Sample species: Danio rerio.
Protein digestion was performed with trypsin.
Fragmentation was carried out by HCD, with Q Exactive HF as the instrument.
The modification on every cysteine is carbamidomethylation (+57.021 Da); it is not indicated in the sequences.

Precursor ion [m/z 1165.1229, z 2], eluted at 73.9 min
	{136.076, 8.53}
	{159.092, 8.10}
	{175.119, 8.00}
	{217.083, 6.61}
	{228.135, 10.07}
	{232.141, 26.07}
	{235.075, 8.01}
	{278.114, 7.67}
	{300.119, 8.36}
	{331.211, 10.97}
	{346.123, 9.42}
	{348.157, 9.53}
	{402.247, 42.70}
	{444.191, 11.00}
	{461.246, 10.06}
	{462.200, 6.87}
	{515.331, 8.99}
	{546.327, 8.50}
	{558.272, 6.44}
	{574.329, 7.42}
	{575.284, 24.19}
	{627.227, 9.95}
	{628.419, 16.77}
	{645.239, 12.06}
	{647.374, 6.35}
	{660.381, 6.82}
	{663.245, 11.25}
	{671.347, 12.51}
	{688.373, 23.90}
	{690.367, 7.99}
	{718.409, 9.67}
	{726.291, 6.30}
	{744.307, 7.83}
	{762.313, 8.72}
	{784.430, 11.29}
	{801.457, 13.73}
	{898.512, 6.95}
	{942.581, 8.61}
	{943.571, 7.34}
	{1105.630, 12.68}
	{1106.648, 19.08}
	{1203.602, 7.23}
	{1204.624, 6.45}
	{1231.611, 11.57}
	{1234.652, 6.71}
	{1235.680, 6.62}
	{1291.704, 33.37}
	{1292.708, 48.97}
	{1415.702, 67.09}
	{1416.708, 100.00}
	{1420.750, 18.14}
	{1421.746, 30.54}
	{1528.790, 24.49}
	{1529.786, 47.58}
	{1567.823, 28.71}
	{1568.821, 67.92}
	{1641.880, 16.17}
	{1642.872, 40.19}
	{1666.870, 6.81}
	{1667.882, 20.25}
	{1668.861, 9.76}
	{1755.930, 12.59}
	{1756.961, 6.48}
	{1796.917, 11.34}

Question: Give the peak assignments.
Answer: 228.135: b2, 348.157: LSM(+15.99) internal, 444.191: b4-H2O, 461.246: LSM(+15.99)L internal, 462.200: b4, 546.327: y5, 575.284: b5, 647.374: y6, 660.381: a6, 671.347: b6-NH3, 688.373: b6, 718.409: y7, 784.430: b7-NH3, 801.457: b7, 1415.702: y13, 1416.708: y13 isotope, 1528.790: y14, 1641.880: y15

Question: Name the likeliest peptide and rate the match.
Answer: NLSM(+15.99)LIILPDQIEDATTGLQK (0.99)
Another precursor seems to contribute: STESEEVFEGEYNTVLIAVGR, 2+, precursor 1165.07. Ions: 175.119: y1, 232.141: y2, 331.211: y3, 402.247: y4, 515.331: y5, 628.419: y6, 663.245: b6, 762.313: b7, 942.581: y9, 1291.704: y12, 1420.750: y13, 1567.823: y14